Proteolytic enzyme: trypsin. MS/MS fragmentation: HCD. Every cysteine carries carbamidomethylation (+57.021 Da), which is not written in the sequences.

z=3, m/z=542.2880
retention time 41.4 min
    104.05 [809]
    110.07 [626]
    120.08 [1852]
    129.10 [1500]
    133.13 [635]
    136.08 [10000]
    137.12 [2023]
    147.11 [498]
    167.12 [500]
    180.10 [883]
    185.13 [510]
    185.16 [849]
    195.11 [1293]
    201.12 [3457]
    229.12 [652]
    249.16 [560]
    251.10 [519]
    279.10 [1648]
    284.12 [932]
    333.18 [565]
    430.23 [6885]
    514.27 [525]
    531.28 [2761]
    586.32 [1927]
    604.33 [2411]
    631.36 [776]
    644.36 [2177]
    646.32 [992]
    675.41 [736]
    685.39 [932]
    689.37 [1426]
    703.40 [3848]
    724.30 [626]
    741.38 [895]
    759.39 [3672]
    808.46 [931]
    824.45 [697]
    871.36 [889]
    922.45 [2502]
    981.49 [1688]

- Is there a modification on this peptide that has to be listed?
  The answer is no.

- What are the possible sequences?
  KLSSTSVYDLTPGEK
Confidence: 99%

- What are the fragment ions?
  136.08 [immonium Y] | 430.23 [y4+] | 703.40 [b7+] | 759.39 [y7+] | 201.12 [internal LS] | 531.28 [y5+] | 922.45 [y8+] | 604.33 [b6+] | 644.36 [y6+] | 586.32 [b6-H2O+] | 981.49 [b9+] | 279.10 [internal YD] | 129.10 [y1-H2O+] | 284.12 [internal PGE] | 685.39 [b7-H2O+] | 741.38 [y7-H2O+] | 675.41 [a7+] | 229.12 [internal DL] | 333.18 [y3+] | 251.10 [internal YD-CO] | 147.11 [y1+]

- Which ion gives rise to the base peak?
  m/z 136.08 is labelled immonium Y, which refers to the immonium ion of tyrosine.

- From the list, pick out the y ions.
  y1, y3, y4, y5, y6, y7 and y8.